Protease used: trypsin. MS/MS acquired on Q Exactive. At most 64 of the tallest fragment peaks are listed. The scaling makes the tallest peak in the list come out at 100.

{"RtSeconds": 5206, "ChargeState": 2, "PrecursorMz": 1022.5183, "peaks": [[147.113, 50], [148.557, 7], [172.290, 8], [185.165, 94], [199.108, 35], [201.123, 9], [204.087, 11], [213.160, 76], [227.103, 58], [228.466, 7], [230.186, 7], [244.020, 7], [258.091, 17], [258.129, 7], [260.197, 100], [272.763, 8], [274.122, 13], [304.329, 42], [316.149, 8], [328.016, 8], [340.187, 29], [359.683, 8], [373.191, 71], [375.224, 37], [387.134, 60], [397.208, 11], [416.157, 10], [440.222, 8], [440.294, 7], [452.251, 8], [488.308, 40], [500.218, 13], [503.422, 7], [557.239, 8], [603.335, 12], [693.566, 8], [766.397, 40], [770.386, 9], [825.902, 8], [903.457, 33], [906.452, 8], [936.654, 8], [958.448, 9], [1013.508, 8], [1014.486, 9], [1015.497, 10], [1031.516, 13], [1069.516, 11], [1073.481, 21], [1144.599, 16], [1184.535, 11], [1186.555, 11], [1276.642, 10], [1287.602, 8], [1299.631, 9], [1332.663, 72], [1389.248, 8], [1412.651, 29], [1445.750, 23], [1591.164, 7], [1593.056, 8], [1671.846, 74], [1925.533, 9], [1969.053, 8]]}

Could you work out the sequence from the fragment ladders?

From precursor m/z 1022.5183 and charge 2+, the neutral mass comes to 2043.022 Da.

y ions read from the C-terminal end; the starting point is water plus a proton (19.018):
y1 147.113: +128.095 = K
y2 260.197: +113.084 = L/I
y3 375.224: +115.027 = possibly D
y4 488.308: +113.084 = L/I
y5 603.335: +115.027 = D
y6 766.397: +163.062 = Y
y7 903.457: +137.060 = H
y8 1031.516: +128.059 = Q
y9 1144.599: +113.083 = L/I
y11 1332.663: +188.064 = a gap, perhaps G + M, or S + T
y12 1445.750: +113.087 = L/I
y14 1671.846: +226.096 = a gap, perhaps E + P
Interval from the last y ion to the full peptide (MH+): 372.18 = an unresolved gap

Start at 1.007 (a proton) and follow the b series from the N-terminus:
b2 213.160: +212.153 = a gap, perhaps L/I + V
b3 373.191: +160.031 = C(+57.02)
b(n) 1013.508: +640.317 = an unresolved gap

Result: [212.153]C[Carbamidomethyl][226.096]L[188.064]LQHYDL[115.027]LK, incomplete where a mass is shown. Any L could be I.

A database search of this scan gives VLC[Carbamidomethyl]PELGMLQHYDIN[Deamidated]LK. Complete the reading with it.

- VL: calculated 212.152, observed 212.153
- PE: calculated 226.095, observed 226.096
- GM: calculated 188.062, observed 188.064
- N[Deamidated]: calculated 115.027, observed 115.027
Total: 2043.017 Da calculated, 2043.022 Da from the precursor.

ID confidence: almost certain
Interpreted peaks: 147.11: y1, 260.20: y2, 375.22: y3, 488.31: y4, 603.34: y5, 766.40: y6, 903.46: y7, 1031.52: y8, 1144.60: y9, 1332.66: y11, 1445.75: y12, 1671.85: y14, 213.16: b2, 373.19: b3, 1013.51: b9, 1014.49: y8-NH3, 185.17: a2, 199.11: int PE-CO, 227.10: int PE, 258.09: int C[Carbamidomethyl]P, 274.12: int LC[Carbamidomethyl], 340.19: int PEL, 387.13: int C[Carbamidomethyl]PE, 397.21: int PELG, 416.16: int HYD, 500.22: int LC[Carbamidomethyl]PE, 1015.50: y8-NH3+i